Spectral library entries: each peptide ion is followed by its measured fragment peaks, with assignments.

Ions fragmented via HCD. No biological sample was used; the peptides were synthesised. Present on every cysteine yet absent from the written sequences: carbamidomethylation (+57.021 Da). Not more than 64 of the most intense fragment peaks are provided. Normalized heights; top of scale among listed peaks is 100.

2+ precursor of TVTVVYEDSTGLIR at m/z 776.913
101.071 4
110.071 4
120.080 7
129.102 4
136.075 9 imm. Y
155.117 4
171.149 3
173.128 100 a2+
175.119 33 y1+
178.222 2
183.112 5 b2-H2O+
201.101 3
201.123 74 b2+
215.138 2
235.143 5
243.134 3
251.149 4
255.169 5
258.143 4
265.119 3
271.177 4 y2-NH3+
282.181 7 VTV-H2O internal
284.160 63 b3-H2O+
284.196 4 GLI internal
288.201 5 y2+
298.140 2
300.193 10 VTV internal
302.171 28 b3+
311.205 2
314.099 2
355.234 6
359.194 3 STGL internal
365.214 4
383.228 27 b4-H2O+
401.239 7 b4+
458.307 6 y4+
464.287 3
546.261 2
559.358 7 y5+
582.056 2
585.255 3
602.357 3
628.373 3 y6-H2O+
646.387 71 y6+
653.196 3
761.415 20 y7+
766.323 2
830.222 3
849.794 3
872.453 3 y8-H2O+
887.378 2
890.455 26 y8+
957.115 3
1036.507 3
1053.519 62 y9+
1152.589 49 y10+
1164.521 2
1177.091 3
1192.329 2
1251.665 11 y11+
1303.662 3
1308.666 4
1311.598 3
1352.710 19 y12+
Confidence: 0.99